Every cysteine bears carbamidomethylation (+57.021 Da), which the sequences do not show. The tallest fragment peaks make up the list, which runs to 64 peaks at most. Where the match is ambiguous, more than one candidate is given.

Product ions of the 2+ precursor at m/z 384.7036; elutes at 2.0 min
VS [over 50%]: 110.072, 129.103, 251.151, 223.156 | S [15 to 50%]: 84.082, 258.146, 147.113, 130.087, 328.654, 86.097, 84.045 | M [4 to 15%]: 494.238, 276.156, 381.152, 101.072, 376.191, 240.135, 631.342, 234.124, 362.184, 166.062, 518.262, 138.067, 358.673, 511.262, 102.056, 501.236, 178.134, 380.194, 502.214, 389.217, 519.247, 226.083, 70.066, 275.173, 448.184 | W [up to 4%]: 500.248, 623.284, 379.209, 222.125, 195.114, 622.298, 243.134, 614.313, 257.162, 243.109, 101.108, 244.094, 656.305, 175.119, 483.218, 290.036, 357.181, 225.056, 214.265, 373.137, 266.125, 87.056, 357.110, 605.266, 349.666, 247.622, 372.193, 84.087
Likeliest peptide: HLQGGEK, probability 0.98
PTMs: none
Precursor mass error: +0.1 ppm
Share of listed intensity explained: 74%
Cleavages seen: 5 of 6
Source protein: Cell cycle and apoptosis regulator protein 2 (CCAR2, Q8N163)
Measured neutral mass: 767.393 Da
Ion assignments:
84.045 → imm E-18
84.082 → imm K-17
86.097 → imm L/I
101.072 → imm Q
101.108 → imm K
102.056 → imm E
110.072 → imm H
129.103 → y1-18
130.087 → y1-17
147.113 → y1
223.156 → a2
226.083 → int. GGE-18
243.109 → int. QGG
244.094 → int. GGE
251.151 → b2
258.146 → y2-18
276.156 → y2
362.184 → b3-17
372.193 → y4-18
376.191 → prec-17^2
379.209 → b3
500.248 → y5-18
501.236 → y5-17
518.262 → y5
605.266 → b6-17
614.313 → y6-17
622.298 → b6
631.342 → y6

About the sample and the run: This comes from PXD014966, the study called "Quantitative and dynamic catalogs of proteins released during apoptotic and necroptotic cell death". Sample species: Homo sapiens. Sample details: time: 7 h; method: label-free. enzyme=trypsin. Fragmentation: HCD.